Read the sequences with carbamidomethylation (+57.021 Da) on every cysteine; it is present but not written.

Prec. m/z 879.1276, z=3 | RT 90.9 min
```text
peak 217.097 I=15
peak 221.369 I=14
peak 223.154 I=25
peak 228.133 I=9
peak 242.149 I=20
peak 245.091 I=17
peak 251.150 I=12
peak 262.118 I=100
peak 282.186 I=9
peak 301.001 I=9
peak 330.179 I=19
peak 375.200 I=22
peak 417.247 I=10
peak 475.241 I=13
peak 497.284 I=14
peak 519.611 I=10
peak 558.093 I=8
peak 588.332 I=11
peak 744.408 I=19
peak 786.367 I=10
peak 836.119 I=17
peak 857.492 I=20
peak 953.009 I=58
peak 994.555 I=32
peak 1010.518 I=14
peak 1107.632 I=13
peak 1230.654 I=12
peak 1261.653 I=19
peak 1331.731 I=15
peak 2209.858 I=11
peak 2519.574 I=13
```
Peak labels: 223.154 [internal-HI-CO], 228.133 [internal-NI], 242.149 [internal-IQ], 245.091 [b2-NH3+], 251.150 [internal-HI], 262.118 [b2+], 375.200 [b3+], 475.241 [y3+], 588.332 [y4+], 744.408 [y6+], 857.492 [y7+], 953.009 [y16++], 994.555 [y8+], 1010.518 [y17++], 1107.632 [y9+], 1331.731 [y11+]
Match: FNIQLDPTFVESHIHLGVLHYR
Chance of being right: 99%
Formula: C123H183N33O32; Share of listed intensity explained: 68%; Bonds covered: 11 of 21; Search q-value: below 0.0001; Taxon: Nitrospira moscoviensis; Measured neutral mass: 2634.361 Da; Residues the ladder does not order: F1-N2, Q4-L5, P7-E11, S12-H13, G17-V18, H20-R22

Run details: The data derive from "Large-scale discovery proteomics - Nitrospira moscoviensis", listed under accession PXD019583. Sample species: Nitrospira moscoviensis. Recorded for this sample: run type: fraction series; strain: M-1; genome: NZ_CP011801.1; material: cells; medium: NOB mineral salts medium with nitrite; setting: membrane bioreactor, steady state; extract: soluble protein fraction, high pH reversed-phase fractionated; fraction: high pH fraction 8. For digestion, trypsin was used. Instrument for these spectra: Q Exactive.